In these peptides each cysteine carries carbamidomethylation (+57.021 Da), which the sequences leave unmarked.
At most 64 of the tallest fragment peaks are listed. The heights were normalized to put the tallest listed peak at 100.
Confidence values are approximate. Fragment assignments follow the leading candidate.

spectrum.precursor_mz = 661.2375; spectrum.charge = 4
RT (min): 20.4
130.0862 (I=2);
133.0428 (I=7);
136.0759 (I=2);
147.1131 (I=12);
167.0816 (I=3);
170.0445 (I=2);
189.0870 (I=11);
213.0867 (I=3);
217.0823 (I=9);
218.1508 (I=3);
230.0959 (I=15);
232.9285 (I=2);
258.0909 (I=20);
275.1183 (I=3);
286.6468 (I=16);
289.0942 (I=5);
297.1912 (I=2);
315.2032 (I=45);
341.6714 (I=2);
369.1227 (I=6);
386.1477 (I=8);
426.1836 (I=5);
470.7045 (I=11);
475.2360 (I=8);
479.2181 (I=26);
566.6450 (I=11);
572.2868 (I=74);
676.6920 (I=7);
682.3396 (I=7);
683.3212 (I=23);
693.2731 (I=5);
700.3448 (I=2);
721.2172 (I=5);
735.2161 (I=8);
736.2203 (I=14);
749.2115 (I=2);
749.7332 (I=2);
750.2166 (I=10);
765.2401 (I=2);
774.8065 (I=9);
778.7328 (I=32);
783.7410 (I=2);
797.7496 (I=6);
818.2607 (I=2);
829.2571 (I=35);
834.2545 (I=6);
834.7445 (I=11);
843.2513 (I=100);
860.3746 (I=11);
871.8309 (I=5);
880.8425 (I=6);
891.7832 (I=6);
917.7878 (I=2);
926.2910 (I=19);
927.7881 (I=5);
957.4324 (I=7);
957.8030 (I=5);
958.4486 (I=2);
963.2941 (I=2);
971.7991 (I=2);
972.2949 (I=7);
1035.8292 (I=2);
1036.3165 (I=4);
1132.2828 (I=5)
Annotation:
147.11 → y1 +K
218.15 → y2 +A
315.20 → y3 +P
475.24 → y4 +C
572.29 → y5 +P
286.65 → y5^2+
700.34 → y6 +Q
860.37 → y7 +C
957.43 → y8 +P
479.22 → y8^2+
880.84 → y15^2+
217.08 → b2 +SE
1132.28 → b9
130.09 → y1-NH3
297.19 → y3-H2O
683.32 → y6-NH3
470.70 → y8-NH3^2+
871.83 → y15-H2O^2+
189.09 → a2
386.15 → PCQ internal
426.18 → PCPA internal
133.04 → immonium C(cam)
136.08 → immonium Y
Proposed sequence: SECCCANPDYGFGEPCQPCPAK and a calcium ion in place of two protons (+37.947 Da), position not fixed by the fragments (probable, 90%)
Protein: Fibrillin-2 (FBN2, P35556); Position in protein: 726-747; Taxon: Homo sapiens; Observed mass: 2640.921 Da

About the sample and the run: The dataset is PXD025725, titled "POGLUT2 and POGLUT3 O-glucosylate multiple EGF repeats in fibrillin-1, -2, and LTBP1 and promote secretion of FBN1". Sample species: Homo sapiens. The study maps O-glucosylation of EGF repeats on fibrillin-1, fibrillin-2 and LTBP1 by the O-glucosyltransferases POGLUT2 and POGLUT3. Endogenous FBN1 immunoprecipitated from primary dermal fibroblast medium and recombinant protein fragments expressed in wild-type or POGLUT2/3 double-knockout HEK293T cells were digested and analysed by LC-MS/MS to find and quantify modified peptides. Recorded for this sample: strain: HEK293T; material: recombinant protein purified from conditioned medium; genotype: wild type; protein: FBN2 N-terminal fragment. Proteins were digested with trypsin. Spectra were recorded on Q Exactive using HCD fragmentation.